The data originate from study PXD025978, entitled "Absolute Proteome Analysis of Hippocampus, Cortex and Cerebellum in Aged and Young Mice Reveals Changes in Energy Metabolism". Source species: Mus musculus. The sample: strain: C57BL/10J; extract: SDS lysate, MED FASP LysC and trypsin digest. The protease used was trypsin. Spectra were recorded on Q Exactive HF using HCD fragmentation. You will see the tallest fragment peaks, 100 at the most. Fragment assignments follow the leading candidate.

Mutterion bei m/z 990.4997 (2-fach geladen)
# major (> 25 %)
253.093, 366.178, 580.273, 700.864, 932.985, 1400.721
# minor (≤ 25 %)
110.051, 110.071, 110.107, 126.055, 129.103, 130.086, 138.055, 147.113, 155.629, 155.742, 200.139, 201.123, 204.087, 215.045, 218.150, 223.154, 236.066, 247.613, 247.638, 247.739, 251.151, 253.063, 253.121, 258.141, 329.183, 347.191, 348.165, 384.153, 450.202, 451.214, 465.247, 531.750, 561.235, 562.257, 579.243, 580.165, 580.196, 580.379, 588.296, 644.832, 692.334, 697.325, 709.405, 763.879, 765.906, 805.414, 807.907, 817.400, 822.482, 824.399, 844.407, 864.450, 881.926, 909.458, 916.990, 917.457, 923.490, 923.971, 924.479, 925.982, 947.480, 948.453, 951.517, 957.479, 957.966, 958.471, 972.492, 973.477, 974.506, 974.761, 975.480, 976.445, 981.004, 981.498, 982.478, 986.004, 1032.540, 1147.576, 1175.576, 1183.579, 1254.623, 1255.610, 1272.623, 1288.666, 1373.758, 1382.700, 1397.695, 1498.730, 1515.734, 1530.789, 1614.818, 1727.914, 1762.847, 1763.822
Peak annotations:
* 147.113 = y1+
* 218.150 = y2+
* 347.191 = y3+
* 450.202 = y4+
* 579.243 = y5+
* 692.334 = y6+
* 805.414 = y7+
* 1032.540 = y9+
* 1147.576 = y10+
* 1400.721 = y12+
* 700.864 = y12++
* 1515.734 = y13+
* 1614.818 = y14+
* 807.907 = y14++
* 1727.914 = y15+
* 864.450 = y15++
* 932.985 = y16++
* 253.093 = b2+
* 366.178 = b3+
* 465.247 = b4+
* 580.273 = b5+
* 948.453 = b8+
* 531.750 = b9++
* 1175.576 = b10+
* 588.296 = b10++
* 1288.666 = b11+
* 644.832 = b11++
* 1530.789 = b13+
* 765.906 = b13++
* 817.400 = b14++
* 1762.847 = b15+
* 881.926 = b15++
* 129.103 = y1-H2O+
* 130.086 = y1-NH3+
* 200.139 = y2-H2O+
* 201.123 = y2-NH3+
* 329.183 = y3-H2O+
* 561.235 = y5-H2O+
* 1382.700 = y12-H2O+
* 1498.730 = y13-NH3+
* 923.971 = y16-H2O++
* 924.479 = y16-NH3++
* 348.165 = b3-H2O+
* 562.257 = b5-H2O+
* 981.498 = precursor-H2O++
* 223.154 = HI-CO internal
* 251.151 = HI internal
* 110.071 = immonium H
Leading candidate: DHIVDPRDNILIECEAK
Certainty: 99%
Modifications: none | Mass error: +3.3 ppm | Matched intensity: 77% | Bonds covered: 15 of 16 | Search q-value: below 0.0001 | Source protein: Neurofascin (Nfasc, Q810U3) | Observed mass: 1978.985 Da